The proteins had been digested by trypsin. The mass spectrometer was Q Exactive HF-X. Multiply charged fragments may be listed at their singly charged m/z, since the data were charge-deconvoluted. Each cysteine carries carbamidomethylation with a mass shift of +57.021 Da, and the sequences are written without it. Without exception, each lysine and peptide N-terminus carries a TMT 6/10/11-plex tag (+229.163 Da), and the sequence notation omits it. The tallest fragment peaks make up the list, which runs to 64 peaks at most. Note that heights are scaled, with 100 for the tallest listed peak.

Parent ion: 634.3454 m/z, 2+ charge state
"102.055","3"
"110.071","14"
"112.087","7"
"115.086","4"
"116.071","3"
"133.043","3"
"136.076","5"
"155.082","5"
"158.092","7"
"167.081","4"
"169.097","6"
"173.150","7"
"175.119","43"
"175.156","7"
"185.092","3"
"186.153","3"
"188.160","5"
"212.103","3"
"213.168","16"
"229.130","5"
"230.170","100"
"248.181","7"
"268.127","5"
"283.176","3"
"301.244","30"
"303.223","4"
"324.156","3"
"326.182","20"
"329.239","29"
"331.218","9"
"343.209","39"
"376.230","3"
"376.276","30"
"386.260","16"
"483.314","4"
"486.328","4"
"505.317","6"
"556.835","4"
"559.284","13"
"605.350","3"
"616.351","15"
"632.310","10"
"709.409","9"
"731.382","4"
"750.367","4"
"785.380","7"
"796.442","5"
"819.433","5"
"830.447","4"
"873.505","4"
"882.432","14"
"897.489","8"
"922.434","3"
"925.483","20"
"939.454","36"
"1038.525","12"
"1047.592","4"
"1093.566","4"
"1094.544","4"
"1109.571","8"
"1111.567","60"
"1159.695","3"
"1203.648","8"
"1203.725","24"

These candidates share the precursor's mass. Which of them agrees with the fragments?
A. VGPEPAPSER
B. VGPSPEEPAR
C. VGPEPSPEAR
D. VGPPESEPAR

D (VGPPESEPAR). A count of matched b and y ions gives 10 for A, 11 for B, 11 for C and 13 for D.

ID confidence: 99%
Assignments: [(102.055, "E immonium"), (112.087, "R-NH3 immonium"), (155.082, "int(GP)"), (158.092, "y1-NH3+"), (169.097, "int(PA)"), (175.119, "y1+"), (229.130, "y2-NH3+"), (230.170, "whole tag"), (301.244, "a1+"), (324.156, "int(PPE)"), (326.182, "y3-NH3+"), (329.239, "b1+"), (343.209, "y3+"), (386.260, "b2+"), (483.314, "b3+"), (559.284, "y5+"), (709.409, "b5+"), (785.380, "y7+"), (796.442, "b6+"), (882.432, "y8+"), (897.489, "a7+"), (922.434, "y9-NH3+"), (925.483, "b7+"), (939.454, "y9+"), (1093.566, "b9+")]